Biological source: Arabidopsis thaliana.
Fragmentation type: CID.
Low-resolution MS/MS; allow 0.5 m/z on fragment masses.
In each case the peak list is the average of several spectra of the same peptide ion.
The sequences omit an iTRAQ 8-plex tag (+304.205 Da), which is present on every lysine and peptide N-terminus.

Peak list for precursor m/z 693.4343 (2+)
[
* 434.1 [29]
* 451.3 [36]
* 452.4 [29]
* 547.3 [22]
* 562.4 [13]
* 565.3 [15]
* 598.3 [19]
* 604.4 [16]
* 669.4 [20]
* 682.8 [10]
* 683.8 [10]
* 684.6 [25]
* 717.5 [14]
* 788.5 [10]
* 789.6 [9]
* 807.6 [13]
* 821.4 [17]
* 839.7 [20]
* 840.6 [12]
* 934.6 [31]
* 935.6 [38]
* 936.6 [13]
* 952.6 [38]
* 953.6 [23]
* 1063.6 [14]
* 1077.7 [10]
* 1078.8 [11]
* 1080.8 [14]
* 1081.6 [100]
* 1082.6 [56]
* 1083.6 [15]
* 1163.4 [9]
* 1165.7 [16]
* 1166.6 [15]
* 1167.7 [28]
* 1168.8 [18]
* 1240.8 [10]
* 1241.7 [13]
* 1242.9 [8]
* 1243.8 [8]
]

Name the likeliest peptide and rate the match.
ELGLAFK
Probability correct: 0.99

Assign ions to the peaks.
952.6 is y6; 935.6 is b6; 451.3 is y1; 434.1 is b1; 684.6 is parent-H2O++; 953.6 is y6 iso1; 547.3 is b2; 669.4 is y3; 598.3 is y2; 604.4 is b3; 717.5 is b4; 936.6 is b6 iso1; 788.5 is b5

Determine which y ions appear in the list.
y1, y2, y3 and y6.

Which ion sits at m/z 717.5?
For m/z 717.5, the assignment is b4: the first 4 residues (ELGL), charge 1+.

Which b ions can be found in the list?
b1, b2, b3, b4, b5 and b6.